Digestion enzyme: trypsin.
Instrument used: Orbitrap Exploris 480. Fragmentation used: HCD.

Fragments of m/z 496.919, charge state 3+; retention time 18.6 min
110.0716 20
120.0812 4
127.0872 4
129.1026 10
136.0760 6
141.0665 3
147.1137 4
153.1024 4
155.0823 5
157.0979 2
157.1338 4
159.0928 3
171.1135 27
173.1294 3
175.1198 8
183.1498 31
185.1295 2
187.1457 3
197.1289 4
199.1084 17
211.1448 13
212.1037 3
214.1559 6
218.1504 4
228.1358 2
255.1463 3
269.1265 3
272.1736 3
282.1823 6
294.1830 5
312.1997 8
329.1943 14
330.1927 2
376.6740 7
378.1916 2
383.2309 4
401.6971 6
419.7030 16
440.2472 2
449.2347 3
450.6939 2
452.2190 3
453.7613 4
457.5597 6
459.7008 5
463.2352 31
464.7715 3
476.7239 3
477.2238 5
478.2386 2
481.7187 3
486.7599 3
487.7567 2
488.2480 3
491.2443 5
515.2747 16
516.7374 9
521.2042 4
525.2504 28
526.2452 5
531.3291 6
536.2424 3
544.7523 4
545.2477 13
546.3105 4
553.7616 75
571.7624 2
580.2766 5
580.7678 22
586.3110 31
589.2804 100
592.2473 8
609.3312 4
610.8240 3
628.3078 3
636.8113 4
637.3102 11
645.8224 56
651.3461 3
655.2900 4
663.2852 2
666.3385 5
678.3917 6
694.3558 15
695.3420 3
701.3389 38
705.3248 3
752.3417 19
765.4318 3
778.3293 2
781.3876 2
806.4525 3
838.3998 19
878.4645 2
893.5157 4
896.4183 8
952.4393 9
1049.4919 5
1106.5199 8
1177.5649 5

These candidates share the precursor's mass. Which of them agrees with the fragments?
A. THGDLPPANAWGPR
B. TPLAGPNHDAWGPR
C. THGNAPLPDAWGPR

B = TPLAGPNHDAWGPR.

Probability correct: 0.99
Peaks accounted for: 110.0716 immonium H | 127.0872 GP-CO internal | 155.0823 GP internal | 157.1338 LA-CO internal | 159.0928 immonium W | 171.1135 a2 | 175.1198 y1 | 183.1498 PL-CO internal | 185.1295 LA internal | 199.1084 b2 | 211.1448 PL internal | 212.1037 PN internal | 255.1463 y2-NH3 | 269.1265 GPN internal | 272.1736 y2 | 282.1823 PLA internal | 294.1830 b3-H2O | 329.1943 y3 | 383.2309 b4 | 419.7030 y7^2+ | 440.2472 b5 | 452.2190 b9^2+ | 463.2352 y13^3+ | 476.7239 y8^2+ | 491.2443 precursor-NH3^3+ | 515.2747 y4 | 516.7374 y9-NH3^2+ | 525.2504 y9^2+ | 544.7523 y10-H2O^2+ | 545.2477 y10-NH3^2+ | 553.7616 y10^2+ | 580.2766 y11-H2O^2+ | 586.3110 y5 | 589.2804 y11^2+ | 636.8113 y12-H2O^2+ | 637.3102 y12-NH3^2+ | 645.8224 y12^2+ | 651.3461 b7 | 694.3558 y13^2+ | 701.3389 y6 | 838.3998 y7 | 952.4393 y8 | 1049.4919 y9 | 1106.5199 y10 | 1177.5649 y11